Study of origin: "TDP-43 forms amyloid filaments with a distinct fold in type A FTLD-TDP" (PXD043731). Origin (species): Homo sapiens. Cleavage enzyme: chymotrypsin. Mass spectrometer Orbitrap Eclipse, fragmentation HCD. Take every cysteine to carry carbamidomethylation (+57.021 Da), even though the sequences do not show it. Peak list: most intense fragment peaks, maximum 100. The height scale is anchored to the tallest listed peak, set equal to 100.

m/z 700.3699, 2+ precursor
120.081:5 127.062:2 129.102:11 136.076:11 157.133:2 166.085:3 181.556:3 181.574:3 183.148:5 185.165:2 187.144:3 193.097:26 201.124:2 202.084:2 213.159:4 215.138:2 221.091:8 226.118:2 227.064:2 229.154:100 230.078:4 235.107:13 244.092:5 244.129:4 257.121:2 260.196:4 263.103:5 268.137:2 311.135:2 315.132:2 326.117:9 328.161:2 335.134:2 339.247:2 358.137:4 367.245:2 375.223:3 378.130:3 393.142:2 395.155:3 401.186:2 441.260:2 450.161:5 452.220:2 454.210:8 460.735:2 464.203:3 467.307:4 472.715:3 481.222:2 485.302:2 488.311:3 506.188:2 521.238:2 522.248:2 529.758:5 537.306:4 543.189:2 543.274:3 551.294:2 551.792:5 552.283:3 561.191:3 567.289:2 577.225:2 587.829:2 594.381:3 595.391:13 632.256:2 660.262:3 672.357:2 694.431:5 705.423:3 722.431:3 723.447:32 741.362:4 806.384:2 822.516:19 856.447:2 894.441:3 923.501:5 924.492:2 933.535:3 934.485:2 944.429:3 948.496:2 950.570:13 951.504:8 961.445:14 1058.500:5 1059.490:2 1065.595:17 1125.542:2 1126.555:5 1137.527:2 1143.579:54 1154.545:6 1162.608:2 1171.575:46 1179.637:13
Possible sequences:
#1 GYNDQVQRPIPL (99%)
PTMs: none; Elemental formula: C62H98N18O19; Calculated monoisotopic mass: 1398.7256 Da; Intensity explained: 66%; Cleavages seen: 9 of 11; Source protein: Mitofusin-2 (MFN2, O95140); Taxon: Homo sapiens; Peptide ends: one end was not made by the enzyme; Residues whose order the peaks leave open: G1-Y2, P11-L12
Fragment annotation: 136.076 [immonium Y], 193.097 [a2], 221.091 [b2], 229.154 [y2], 230.078 [int(ND)], 244.092 [int(DQ)], 335.134 [b3], 358.137 [int(NDQ)], 367.245 [int(RPI)], 393.142 [int(YND)], 450.161 [b4], 472.715 [b8-17(2+)], 481.222 [b8(2+)], 521.238 [b9-17(2+)], 529.758 [b9(2+)], 561.191 [b5-17], 595.391 [y5], 660.262 [b6-17], 723.447 [y6], 822.516 [y7], 933.535 [y8-17], 944.429 [b8-17], 950.570 [y8], 961.445 [b8], 1058.500 [b9], 1065.595 [y9], 1143.579 [a10], 1154.545 [b10-17], 1162.608 [y10-17], 1171.575 [b10], 1179.637 [y10]